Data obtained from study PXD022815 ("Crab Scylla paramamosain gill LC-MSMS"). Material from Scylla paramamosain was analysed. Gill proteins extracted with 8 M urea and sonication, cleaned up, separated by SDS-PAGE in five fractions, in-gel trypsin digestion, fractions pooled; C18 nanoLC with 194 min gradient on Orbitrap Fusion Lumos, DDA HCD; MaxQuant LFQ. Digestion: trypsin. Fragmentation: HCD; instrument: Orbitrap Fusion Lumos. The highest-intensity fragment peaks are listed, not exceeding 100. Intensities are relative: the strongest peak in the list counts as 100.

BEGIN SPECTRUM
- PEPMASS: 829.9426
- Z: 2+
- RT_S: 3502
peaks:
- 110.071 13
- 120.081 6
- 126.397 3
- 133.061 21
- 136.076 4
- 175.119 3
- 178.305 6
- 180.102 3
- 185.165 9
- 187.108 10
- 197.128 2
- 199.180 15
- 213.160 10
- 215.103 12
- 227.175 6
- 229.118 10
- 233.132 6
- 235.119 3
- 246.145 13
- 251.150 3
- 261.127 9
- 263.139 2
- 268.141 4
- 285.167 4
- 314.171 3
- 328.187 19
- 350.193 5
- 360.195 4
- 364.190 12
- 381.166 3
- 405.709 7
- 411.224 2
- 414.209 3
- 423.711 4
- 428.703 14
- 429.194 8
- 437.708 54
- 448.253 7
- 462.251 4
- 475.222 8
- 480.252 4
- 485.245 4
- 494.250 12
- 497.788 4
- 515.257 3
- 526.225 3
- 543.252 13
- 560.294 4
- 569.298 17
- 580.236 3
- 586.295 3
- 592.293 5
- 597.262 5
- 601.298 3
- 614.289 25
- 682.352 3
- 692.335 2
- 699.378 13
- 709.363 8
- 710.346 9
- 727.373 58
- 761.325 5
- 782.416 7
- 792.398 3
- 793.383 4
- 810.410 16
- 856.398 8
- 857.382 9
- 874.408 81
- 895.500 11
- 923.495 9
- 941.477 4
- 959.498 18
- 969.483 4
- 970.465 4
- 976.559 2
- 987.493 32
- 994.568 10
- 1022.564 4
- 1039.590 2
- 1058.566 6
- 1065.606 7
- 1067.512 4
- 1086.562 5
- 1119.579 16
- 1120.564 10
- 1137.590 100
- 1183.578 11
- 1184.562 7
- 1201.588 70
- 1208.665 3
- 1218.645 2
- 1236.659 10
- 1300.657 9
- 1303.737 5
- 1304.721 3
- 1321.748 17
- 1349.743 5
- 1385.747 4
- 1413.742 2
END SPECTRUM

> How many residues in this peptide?
It contains 14 residues.

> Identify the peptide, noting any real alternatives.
{"QREEALM[Oxidation]LVDVLLN": "near certain, 99%"}

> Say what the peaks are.
y1+ at 133.061, int. LV-CO at 185.165, int. VD-CO at 187.108, int. LL-CO at 199.180, int. LV at 213.160, int. VD at 215.103, int. LL at 227.175, y2-NH3+ at 229.118, int. LM[Oxidation]-CO at 233.132, y2+ at 246.145, int. LM[Oxidation] at 261.127, b2-NH3+ at 268.141, b2+ at 285.167, int. EAL at 314.171, int. LVD at 328.187, int. M[Oxidation]LV at 360.195, b3+ at 414.209, b7-H2O++ at 428.703, b7-NH3++ at 429.194, b7++ at 437.708, int. M[Oxidation]LVD at 475.222, b8-H2O++ at 485.245, b8++ at 494.250, a4+ at 515.257, b4-NH3+ at 526.225, b4+ at 543.252, a5+ at 586.295, b10-H2O++ at 592.293, b5-NH3+ at 597.262, b10++ at 601.298, b5+ at 614.289, a6+ at 699.378, b6-H2O+ at 709.363, b6-NH3+ at 710.346, b6+ at 727.373, b7-CH4SO+ at 810.410, b7-H2O+ at 856.398, b7-NH3+ at 857.382, b7+ at 874.408, b8-CH4SO+ at 923.495, a8+ at 959.498, b8-H2O+ at 969.483, b8-NH3+ at 970.465, b8+ at 987.493, b9-CH4SO+ at 1022.564, a9+ at 1058.566, b9+ at 1086.562, b10-CH4SO+ at 1137.590, b10-H2O+ at 1183.578, b10-NH3+ at 1184.562, b10+ at 1201.588, b11-CH4SO+ at 1236.659, b11+ at 1300.657, b12-CH4SO+ at 1349.743, a12+ at 1385.747, b12+ at 1413.742

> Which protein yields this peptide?
Tyrosinase copper-binding domain-containing protein (O3P69_004988, A0AAW0UDF1), residues 95 to 108; it is shared, with other genes numbering 3.